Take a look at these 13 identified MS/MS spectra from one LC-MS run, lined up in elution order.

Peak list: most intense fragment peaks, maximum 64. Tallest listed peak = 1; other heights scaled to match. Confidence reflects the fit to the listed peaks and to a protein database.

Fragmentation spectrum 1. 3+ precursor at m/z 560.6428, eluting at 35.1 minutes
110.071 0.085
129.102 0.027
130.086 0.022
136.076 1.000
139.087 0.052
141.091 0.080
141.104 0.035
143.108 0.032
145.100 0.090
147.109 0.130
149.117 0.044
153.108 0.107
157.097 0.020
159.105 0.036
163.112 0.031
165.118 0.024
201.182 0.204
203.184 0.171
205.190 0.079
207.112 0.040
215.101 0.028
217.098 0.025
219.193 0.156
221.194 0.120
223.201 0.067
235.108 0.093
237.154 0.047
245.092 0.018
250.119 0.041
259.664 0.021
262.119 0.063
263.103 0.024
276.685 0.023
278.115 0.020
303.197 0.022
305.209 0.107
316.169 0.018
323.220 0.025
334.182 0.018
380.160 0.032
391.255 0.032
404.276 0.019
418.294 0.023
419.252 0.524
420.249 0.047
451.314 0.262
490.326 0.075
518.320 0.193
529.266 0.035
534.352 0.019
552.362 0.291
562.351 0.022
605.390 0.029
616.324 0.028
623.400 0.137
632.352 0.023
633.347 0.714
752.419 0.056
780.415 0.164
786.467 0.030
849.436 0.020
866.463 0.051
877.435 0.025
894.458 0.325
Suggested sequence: [iTRAQ8plex]-NVDFNYATK[iTRAQ8plex]
Est. probability: 0.99
Close rivals: none
Matched peaks: {"immonium Y": 136.076, "internal YA-CO": 207.112, "internal VD": 215.101, "internal YA": 235.108, "internal FN": 262.119, "internal DF": 263.103, "y2++": 276.685, "y3-H2O++": 303.197, "cleaved tag": 305.209, "a1": 391.255, "b1": 419.252, "y1": 451.314, "a2": 490.326, "b2": 518.320, "y2-H2O": 534.352, "y2": 552.362, "y3-H2O": 605.390, "b3-NH3": 616.324, "y3": 623.400, "b3": 633.347, "a4": 752.419, "b4": 780.415, "y4": 786.467, "a5": 866.463, "b5-NH3": 877.435, "b5": 894.458}

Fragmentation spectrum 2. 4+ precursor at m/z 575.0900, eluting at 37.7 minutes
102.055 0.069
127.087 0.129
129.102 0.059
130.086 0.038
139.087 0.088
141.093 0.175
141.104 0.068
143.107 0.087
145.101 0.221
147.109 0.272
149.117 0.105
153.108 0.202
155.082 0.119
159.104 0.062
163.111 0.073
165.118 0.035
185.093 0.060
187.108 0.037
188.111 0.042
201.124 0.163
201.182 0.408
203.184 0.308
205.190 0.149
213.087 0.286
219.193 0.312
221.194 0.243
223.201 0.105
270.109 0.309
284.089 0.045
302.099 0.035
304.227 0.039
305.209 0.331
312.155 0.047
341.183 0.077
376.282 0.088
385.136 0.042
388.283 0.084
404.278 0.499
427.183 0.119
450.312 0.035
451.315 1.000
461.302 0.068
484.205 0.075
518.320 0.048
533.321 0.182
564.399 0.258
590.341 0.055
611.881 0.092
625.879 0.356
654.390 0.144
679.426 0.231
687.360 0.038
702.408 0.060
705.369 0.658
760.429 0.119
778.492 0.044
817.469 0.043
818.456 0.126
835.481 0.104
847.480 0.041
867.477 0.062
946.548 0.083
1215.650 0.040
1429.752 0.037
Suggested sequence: [iTRAQ8plex]-VEGDLK[iTRAQ8plex]GPDVDIK[iTRAQ8plex]
Est. probability: 0.99
Close rivals: none
Matched peaks: {"immonium E": 102.055, "internal GP-CO": 127.087, "internal GP": 155.082, "internal PD-CO": 185.093, "internal PD": 213.087, "internal GPD": 270.109, "internal EGD-H2O": 284.089, "internal EGD": 302.099, "cleaved tag": 305.209, "internal PDV": 312.155, "a1": 376.282, "b1": 404.278, "internal PDVD": 427.183, "y1": 451.315, "b2": 533.321, "y2": 564.399, "b3": 590.341, "b6++": 625.879, "b7++": 654.390, "y3": 679.426, "b4-H2O": 687.360, "internal K[iTRAQ8plex]GPD": 702.408, "b4": 705.369, "b9++": 760.429, "y4": 778.492, "b5": 818.456, "b11++": 867.477}

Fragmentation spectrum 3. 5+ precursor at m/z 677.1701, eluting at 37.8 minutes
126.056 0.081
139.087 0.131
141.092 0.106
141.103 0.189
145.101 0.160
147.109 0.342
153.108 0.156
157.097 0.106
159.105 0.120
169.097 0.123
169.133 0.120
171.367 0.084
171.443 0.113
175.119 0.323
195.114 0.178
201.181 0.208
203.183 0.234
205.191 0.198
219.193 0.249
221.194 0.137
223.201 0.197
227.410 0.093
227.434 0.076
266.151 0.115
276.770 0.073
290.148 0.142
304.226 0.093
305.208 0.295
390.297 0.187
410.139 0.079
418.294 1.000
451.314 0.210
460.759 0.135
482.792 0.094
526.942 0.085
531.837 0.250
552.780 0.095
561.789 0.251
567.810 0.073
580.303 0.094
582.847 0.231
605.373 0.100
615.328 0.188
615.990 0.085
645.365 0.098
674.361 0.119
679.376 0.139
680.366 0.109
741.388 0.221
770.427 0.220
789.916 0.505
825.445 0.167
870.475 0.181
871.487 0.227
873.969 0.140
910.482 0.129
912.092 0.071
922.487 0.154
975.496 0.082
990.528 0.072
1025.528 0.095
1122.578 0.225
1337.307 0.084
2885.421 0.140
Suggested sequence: [iTRAQ8plex]-IPNK[iTRAQ8plex]FQSDPPAPSDDSIK[iTRAQ8plex]IEDR
Est. probability: 0.90
Close rivals: none
Matched peaks: {"y1": 175.119, "internal PPA": 266.151, "y2": 290.148, "a1": 390.297, "b1": 418.294, "y5++": 482.792, "y11+++": 526.942, "y7++": 582.847, "y14+++": 615.328, "y10++": 741.388, "y11++": 789.916, "y12++": 825.445, "y13++": 873.969, "y14++": 922.487}

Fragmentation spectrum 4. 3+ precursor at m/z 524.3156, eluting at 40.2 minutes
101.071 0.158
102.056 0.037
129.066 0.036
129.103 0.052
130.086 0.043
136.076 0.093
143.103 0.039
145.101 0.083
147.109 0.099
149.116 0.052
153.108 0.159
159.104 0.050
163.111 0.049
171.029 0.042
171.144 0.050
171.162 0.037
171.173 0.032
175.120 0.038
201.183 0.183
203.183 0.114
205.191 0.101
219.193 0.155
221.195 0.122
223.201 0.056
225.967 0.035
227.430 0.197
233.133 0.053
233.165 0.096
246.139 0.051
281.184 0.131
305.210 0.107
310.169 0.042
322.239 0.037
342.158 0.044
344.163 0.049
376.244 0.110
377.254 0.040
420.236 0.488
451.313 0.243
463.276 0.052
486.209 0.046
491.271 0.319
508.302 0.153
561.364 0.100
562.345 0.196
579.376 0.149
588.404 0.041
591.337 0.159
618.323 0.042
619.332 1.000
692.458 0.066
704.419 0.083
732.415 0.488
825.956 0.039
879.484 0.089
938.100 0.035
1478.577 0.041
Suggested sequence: [iTRAQ8plex]-DAQLFIQK[iTRAQ8plex]
Est. probability: 0.99
Close rivals: none
Matched peaks: {"immonium Q": 101.071, "cleaved tag": 305.210, "b1": 420.236, "y1": 451.313, "a2": 463.276, "b2": 491.271, "y2-H2O": 561.364, "y2-NH3": 562.345, "y2": 579.376, "a3": 591.337, "b3": 619.332, "y3": 692.458, "a4": 704.419, "b4": 732.415, "b5": 879.484}

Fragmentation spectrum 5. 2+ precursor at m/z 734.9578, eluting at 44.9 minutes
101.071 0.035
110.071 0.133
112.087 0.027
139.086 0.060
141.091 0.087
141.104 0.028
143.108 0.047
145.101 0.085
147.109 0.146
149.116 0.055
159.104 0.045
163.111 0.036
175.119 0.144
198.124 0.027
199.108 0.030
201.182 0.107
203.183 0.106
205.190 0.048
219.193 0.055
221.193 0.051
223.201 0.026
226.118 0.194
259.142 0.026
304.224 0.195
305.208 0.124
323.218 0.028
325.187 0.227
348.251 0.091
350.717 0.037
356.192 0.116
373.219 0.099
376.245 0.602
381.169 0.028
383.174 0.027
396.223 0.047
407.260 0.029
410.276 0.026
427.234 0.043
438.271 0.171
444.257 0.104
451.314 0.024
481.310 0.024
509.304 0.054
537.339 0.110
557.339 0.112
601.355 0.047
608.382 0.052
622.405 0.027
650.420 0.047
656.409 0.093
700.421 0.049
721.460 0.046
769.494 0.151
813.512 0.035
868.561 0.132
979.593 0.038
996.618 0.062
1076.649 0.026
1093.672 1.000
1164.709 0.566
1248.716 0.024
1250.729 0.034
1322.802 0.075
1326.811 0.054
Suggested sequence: [iTRAQ8plex]-APQVLVLAPTR
Est. probability: 0.99
Close rivals: none
Matched peaks: {"immonium Q": 101.071, "immonium R-NH3": 112.087, "y1": 175.119, "internal PQ-CO": 198.124, "internal PT": 199.108, "internal PQ": 226.118, "y2-NH3": 259.142, "internal PQV": 325.187, "a1": 348.251, "y3-NH3": 356.192, "y3": 373.219, "b1": 376.245, "y4-NH3": 427.234, "internal PQVL": 438.271, "y4": 444.257, "internal PQVLV": 537.339, "y5": 557.339, "b3": 601.355, "internal PQVLVL": 650.420, "y6": 656.409, "b4": 700.421, "y7": 769.494, "b5": 813.512, "y8": 868.561, "y9-NH3": 979.593, "y9": 996.618, "y10-NH3": 1076.649, "y10": 1093.672}

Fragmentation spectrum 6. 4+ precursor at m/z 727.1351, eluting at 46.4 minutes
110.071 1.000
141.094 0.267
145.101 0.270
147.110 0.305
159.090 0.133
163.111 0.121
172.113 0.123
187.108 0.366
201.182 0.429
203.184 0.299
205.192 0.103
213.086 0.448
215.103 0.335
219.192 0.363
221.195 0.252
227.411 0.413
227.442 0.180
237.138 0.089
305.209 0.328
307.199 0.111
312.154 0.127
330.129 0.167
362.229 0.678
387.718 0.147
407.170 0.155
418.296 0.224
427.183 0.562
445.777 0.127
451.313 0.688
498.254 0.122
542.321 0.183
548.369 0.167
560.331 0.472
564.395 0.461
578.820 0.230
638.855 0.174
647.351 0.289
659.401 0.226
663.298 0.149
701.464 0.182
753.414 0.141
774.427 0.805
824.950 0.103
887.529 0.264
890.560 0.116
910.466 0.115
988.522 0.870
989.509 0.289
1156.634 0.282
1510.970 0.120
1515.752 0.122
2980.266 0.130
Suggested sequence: [iTRAQ8plex]-GPTVDVDVPDVDVHGPDWHLK[iTRAQ8plex]
Est. probability: 0.99
Close rivals: none
Matched peaks: {"immonium H": 110.071, "immonium W": 159.090, "internal VD-CO": 187.108, "internal PD": 213.086, "internal VD": 215.103, "cleaved tag": 305.209, "internal DVP": 312.154, "internal DVD": 330.129, "b1": 362.229, "internal DVPD": 427.183, "y1": 451.313, "b3-H2O": 542.321, "b3": 560.331, "y2": 564.395, "y7++": 578.820, "y8++": 647.351, "b4": 659.401, "y3": 701.464, "b5": 774.427, "y4": 887.529, "b7": 988.522, "y7": 1156.634}

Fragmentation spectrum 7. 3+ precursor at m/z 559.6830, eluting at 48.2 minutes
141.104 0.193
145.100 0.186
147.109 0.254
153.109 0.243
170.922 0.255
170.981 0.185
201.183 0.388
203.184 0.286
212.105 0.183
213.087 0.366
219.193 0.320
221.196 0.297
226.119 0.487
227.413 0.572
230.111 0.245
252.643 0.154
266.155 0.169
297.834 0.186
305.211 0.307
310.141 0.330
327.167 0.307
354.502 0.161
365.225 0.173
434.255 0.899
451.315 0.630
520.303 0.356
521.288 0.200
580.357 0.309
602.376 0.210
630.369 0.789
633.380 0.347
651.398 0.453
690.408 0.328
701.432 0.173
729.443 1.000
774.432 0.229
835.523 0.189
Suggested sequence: [iTRAQ8plex]-EPVVLALAEK[iTRAQ8plex]
Est. probability: 0.99
Close rivals: none
Matched peaks: {"cleaved tag": 305.211, "b1": 434.255, "y1": 451.315, "y2": 580.357, "a3": 602.376, "b3": 630.369, "y3-H2O": 633.380, "y3": 651.398, "b4": 729.443, "y5": 835.523}

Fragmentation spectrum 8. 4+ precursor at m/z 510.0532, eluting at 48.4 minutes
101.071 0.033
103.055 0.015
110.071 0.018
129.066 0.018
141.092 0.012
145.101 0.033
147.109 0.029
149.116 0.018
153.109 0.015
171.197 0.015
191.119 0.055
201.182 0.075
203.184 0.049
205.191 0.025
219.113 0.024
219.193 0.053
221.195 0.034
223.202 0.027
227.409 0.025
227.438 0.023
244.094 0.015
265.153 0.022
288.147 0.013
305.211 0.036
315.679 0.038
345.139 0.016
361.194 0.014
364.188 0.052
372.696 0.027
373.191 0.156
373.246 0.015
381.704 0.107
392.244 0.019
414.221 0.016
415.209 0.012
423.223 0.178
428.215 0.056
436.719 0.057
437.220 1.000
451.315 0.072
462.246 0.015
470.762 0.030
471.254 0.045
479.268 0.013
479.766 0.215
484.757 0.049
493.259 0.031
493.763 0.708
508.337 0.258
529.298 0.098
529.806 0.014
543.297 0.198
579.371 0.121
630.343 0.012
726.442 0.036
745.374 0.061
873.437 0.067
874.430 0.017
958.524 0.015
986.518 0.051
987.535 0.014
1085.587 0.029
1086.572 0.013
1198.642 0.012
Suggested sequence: [iTRAQ8plex]-SHTDQLVLIFAGK[iTRAQ8plex]
Est. probability: 0.99
Close rivals: none
Matched peaks: {"immonium Q": 101.071, "immonium H": 110.071, "internal AG": 129.066, "internal FA": 219.113, "internal DQ": 244.094, "b2++": 265.153, "cleaved tag": 305.211, "b3++": 315.679, "internal TDQ": 345.139, "b4-H2O++": 364.188, "b4++": 373.191, "b1": 392.244, "b5-H2O++": 428.215, "b5++": 437.220, "y1": 451.315, "b6-H2O++": 484.757, "b6++": 493.763, "y2": 508.337, "b2": 529.298, "b7++": 543.297, "y3": 579.371, "b3": 630.343, "y4": 726.442, "b4": 745.374, "b5": 873.437, "a6": 958.524, "b6": 986.518, "b7": 1085.587}

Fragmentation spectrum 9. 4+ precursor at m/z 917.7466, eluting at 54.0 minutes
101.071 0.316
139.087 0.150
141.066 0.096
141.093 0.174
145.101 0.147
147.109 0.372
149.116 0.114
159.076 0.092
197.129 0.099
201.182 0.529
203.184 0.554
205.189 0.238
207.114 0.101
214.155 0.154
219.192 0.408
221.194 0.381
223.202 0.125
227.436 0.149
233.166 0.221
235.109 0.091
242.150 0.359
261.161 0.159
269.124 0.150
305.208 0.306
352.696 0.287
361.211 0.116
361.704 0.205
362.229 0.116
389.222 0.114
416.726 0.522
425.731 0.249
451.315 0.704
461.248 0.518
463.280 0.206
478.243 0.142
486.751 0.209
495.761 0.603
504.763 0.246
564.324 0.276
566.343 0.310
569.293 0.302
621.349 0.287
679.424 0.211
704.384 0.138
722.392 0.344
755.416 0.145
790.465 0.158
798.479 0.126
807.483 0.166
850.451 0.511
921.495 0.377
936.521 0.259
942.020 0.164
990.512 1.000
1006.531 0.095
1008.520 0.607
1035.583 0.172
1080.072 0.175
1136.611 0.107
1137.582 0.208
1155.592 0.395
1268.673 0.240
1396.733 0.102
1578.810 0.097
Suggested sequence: [iTRAQ8plex]-GTTGTQASFLQLFEGDDQK[iTRAQ8plex]VEQLDK[iTRAQ8plex]
Est. probability: 0.99
Close rivals: none
Matched peaks: {"immonium Q": 101.071, "internal TG-H2O": 141.066, "internal TG": 159.076, "internal LQ-CO": 214.155, "internal LQ": 242.150, "cleaved tag": 305.208, "b1": 362.229, "y1": 451.315, "b2": 463.280, "b3": 564.324, "y2": 566.343, "b4": 621.349, "y3": 679.424, "b5-H2O": 704.384, "b5": 722.392, "y4-NH3": 790.465, "y8++": 798.479, "y4": 807.483, "b6": 850.451, "b7": 921.495, "y5": 936.521, "y11++": 942.020, "b8-H2O": 990.512, "y12++": 1006.531, "b8": 1008.520, "y6": 1035.583, "y13++": 1080.072, "y14++": 1136.611, "b9-H2O": 1137.582, "b9": 1155.592, "b10": 1268.673, "b11": 1396.733}

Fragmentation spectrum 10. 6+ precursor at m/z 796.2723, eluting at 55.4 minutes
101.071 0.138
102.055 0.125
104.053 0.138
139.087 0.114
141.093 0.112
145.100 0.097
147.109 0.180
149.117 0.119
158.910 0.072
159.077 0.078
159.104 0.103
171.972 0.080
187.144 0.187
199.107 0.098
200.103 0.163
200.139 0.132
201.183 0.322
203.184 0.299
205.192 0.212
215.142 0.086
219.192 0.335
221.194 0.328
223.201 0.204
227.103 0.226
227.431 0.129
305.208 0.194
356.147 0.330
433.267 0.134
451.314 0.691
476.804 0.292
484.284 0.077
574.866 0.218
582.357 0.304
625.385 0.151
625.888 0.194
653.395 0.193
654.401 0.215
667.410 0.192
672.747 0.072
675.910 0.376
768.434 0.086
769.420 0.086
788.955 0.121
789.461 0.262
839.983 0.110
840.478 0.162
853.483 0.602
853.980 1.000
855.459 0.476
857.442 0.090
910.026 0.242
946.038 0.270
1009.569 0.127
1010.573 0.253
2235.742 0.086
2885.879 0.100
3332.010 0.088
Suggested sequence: [iTRAQ8plex]-QSK[iTRAQ8plex]PVTTPEEIAQVATISANGDK[iTRAQ8plex]EIGNIISDAMK[iTRAQ8plex]
Est. probability: 0.90
Close rivals: none
Matched peaks: {"immonium Q": 101.071, "immonium E": 102.055, "immonium M": 104.053, "internal PEE": 356.147, "b1": 433.267, "y1": 451.314, "b3++": 476.804, "b5++": 574.866, "y2": 582.357, "b6++": 625.385, "b6++ 13C": 625.888, "y3": 653.395, "b7-NH3++": 667.410, "b7++": 675.910, "y4": 768.434, "b9++": 788.955, "b10++": 853.483, "b10++ 13C": 853.980, "y5": 855.459, "b11++": 910.026, "b13++": 1009.569}

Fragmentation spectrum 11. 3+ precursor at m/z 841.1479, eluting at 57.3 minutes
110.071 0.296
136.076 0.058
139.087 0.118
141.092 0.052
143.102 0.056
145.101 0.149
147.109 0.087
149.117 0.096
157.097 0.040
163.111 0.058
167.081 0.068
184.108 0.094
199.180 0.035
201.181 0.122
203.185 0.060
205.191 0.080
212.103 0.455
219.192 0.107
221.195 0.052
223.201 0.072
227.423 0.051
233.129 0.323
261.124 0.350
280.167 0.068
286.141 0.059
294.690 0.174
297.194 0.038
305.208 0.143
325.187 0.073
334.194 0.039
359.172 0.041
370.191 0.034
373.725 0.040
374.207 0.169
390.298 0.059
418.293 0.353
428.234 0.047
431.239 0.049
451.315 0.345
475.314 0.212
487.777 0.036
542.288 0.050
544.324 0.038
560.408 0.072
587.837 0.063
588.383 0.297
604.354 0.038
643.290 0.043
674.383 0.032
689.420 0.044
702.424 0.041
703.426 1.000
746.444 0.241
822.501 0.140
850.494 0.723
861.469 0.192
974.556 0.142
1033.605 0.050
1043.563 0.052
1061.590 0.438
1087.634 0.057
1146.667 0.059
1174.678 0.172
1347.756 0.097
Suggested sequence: [iTRAQ8plex]-LGLDFPNLPYLIDGTHK[iTRAQ8plex]
Est. probability: 0.99
Close rivals: none
Matched peaks: {"immonium H": 110.071, "immonium Y": 136.076, "internal PN-CO": 184.108, "internal PN": 212.103, "internal PY-CO": 233.129, "internal PY": 261.124, "internal GLD": 286.141, "y2++": 294.690, "internal PNL": 325.187, "internal FPN": 359.172, "y4++": 373.725, "internal LPY": 374.207, "a1": 390.298, "b1": 418.293, "y5++": 431.239, "y1": 451.315, "b2": 475.314, "y6++": 487.777, "y7++": 544.324, "a3": 560.408, "y2": 588.383, "y9++": 674.383, "y3": 689.420, "b4": 703.426, "y4": 746.444, "a5": 822.501, "b5": 850.494, "y5": 861.469, "y6": 974.556, "b7-H2O": 1043.563, "b7": 1061.590, "y7": 1087.634, "b8": 1174.678, "y9": 1347.756}

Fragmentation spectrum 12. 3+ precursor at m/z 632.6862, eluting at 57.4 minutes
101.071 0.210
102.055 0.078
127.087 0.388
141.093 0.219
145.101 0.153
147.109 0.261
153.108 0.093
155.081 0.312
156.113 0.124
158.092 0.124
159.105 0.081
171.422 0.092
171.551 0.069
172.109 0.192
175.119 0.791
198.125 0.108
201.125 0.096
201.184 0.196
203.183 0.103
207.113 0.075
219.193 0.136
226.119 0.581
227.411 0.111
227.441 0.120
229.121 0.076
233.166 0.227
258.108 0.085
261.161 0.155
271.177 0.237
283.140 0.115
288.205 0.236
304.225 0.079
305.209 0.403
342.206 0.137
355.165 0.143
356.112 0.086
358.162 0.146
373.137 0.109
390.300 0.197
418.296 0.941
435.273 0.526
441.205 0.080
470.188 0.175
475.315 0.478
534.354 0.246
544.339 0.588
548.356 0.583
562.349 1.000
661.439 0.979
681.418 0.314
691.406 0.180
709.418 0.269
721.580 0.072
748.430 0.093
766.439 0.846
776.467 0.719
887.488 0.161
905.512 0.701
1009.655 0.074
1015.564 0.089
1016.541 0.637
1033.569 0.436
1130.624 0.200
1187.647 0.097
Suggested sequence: [iTRAQ8plex]-IGSFGPQEDLLFLR
Est. probability: 0.99
Close rivals: none
Matched peaks: {"immonium Q": 101.071, "immonium E": 102.055, "internal GP-CO": 127.087, "internal GP": 155.081, "y1-NH3": 158.092, "y1": 175.119, "internal PQ-CO": 198.125, "internal PQ": 226.119, "internal LF-CO": 233.166, "internal QE": 258.108, "internal LF": 261.161, "y2-NH3": 271.177, "internal GPQ": 283.140, "y2": 288.205, "internal EDL": 358.162, "internal QED": 373.137, "a1": 390.300, "b1": 418.296, "y3": 435.273, "internal PQED": 470.188, "b2": 475.315, "a3": 534.354, "b3-H2O": 544.339, "y4": 548.356, "b3": 562.349, "y5": 661.439, "b4-H2O": 691.406, "b4": 709.418, "b5-H2O": 748.430, "b5": 766.439, "y6": 776.467, "y7-H2O": 887.488, "y7": 905.512, "y8-H2O": 1015.564, "y8-NH3": 1016.541, "y8": 1033.569, "y9": 1130.624, "y10": 1187.647}

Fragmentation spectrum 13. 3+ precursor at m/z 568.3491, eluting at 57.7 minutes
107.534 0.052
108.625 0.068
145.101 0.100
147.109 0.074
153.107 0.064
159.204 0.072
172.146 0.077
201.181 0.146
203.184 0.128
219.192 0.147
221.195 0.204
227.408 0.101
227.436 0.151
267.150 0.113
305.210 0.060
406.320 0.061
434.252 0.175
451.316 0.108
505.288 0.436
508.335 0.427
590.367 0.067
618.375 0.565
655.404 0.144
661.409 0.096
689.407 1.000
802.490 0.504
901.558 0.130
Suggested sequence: [iTRAQ8plex]-EALAIVFFGK[iTRAQ8plex]
Est. probability: 0.99
Close rivals: none
Matched peaks: {"cleaved tag": 305.210, "b1": 434.252, "y1": 451.316, "b2": 505.288, "y2": 508.335, "b3": 618.375, "y3": 655.404, "a4": 661.409, "b4": 689.407, "b5": 802.490, "b6": 901.558}

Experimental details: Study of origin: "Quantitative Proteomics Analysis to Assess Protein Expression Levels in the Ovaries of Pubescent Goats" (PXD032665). This one is from Capra hircus. Digest: trypsin. What were the spectra measured on? Q Exactive HF.